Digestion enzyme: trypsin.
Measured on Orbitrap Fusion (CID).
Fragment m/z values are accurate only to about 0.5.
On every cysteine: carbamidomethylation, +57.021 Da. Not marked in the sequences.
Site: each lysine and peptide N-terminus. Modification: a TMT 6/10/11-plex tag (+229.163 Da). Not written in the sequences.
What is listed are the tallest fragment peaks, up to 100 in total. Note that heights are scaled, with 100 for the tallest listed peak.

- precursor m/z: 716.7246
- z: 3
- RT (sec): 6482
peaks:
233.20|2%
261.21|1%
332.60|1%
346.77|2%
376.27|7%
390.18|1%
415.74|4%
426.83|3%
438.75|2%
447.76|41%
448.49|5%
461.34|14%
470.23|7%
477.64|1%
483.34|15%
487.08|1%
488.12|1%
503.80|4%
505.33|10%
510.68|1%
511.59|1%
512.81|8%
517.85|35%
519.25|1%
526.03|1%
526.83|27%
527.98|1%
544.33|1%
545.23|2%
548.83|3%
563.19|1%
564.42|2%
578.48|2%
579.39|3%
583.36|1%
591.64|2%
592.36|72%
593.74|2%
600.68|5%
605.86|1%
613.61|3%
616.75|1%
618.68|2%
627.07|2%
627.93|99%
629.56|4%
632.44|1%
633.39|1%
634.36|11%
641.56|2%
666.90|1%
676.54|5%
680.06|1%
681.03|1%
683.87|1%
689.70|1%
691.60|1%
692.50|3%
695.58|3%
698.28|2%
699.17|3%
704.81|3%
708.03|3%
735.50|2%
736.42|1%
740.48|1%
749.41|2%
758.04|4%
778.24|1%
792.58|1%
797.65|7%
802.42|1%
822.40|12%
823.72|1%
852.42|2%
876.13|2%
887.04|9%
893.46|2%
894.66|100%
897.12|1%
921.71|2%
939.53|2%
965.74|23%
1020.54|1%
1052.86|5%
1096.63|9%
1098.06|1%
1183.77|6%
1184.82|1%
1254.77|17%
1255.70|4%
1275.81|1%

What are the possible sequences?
{"HIVICSIMAPYEEK": "99%"}

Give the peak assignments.
376.27 y1 | 426.83 b5(2+) | 447.76 y5(2+) | 461.34 b6-H2O(2+) | 483.34 y6(2+) | 505.33 y2 | 517.85 b7-H2O(2+) | 526.83 b7(2+) | 548.83 y7(2+) | 579.39 b3 | 592.36 b8(2+) | 627.93 b9(2+) | 634.36 y3 | 676.54 b10(2+) | 692.50 b4 | 758.04 b11(2+) | 797.65 y4 | 822.40 b12(2+) | 887.04 b13(2+) | 894.66 y5 | 965.74 y6 | 1052.86 b7 | 1096.63 y7 | 1183.77 b8 | 1184.82 b8 isotope | 1254.77 b9 | 1255.70 b9 isotope

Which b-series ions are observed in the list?
b3, b4, b5, b7, b8, b9, b10, b11, b12 and b13.